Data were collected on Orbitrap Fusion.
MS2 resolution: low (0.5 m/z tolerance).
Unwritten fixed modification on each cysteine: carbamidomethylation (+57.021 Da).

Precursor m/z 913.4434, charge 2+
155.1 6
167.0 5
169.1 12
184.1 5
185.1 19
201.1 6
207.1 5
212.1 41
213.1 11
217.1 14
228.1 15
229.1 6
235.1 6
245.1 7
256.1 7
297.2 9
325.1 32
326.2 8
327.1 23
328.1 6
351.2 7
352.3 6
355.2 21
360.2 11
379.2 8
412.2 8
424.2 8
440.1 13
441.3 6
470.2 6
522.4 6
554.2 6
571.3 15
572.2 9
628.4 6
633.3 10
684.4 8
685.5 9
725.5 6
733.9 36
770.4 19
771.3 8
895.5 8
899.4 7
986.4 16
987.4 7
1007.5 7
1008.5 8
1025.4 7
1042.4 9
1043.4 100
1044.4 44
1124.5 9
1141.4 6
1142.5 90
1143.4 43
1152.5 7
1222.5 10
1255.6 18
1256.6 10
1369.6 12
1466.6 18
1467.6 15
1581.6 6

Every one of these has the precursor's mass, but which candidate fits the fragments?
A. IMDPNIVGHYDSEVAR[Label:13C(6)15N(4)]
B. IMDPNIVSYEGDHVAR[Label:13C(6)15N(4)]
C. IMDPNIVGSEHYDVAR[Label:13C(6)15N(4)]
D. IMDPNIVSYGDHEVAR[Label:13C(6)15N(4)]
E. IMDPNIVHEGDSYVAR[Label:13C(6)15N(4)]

Option C, IMDPNIVGSEHYDVAR[Label:13C(6)15N(4)]. Count of matched b and y ions: 18 for A, 17 for B, 22 for C, 17 for D and 18 for E.

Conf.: 99%
What each peak is:
y1 +R[Label:13C(6)15N(4)] 185.1
y2 +A 256.1
y3 +V 355.2
y4 +D 470.2
y5 +Y 633.3
y6 +H 770.4
y7 +E 899.4
y8 +S 986.4
y9 +G 1043.4
y9++ 522.4
y10 +V 1142.5
y11 +I 1255.6
y11++ 628.4
y12 +N 1369.6
y12++ 685.5
y13 +P 1466.6
y13++ 733.9
y14 +D 1581.6
b2 +IM 245.1
b3 +D 360.2
b5 +PN 571.3
b6 +I 684.4
y1-H2O 167.0
y9-H2O 1025.4
y10-H2O 1124.5
b2-NH3 228.1
b4-NH3 440.1
b5-NH3 554.2
a2 217.1
y6 M+1 771.3
y8 M+1 987.4
y9 M+1 1044.4
y10 M+1 1143.4
y11 M+1 1256.6
y13 M+1 1467.6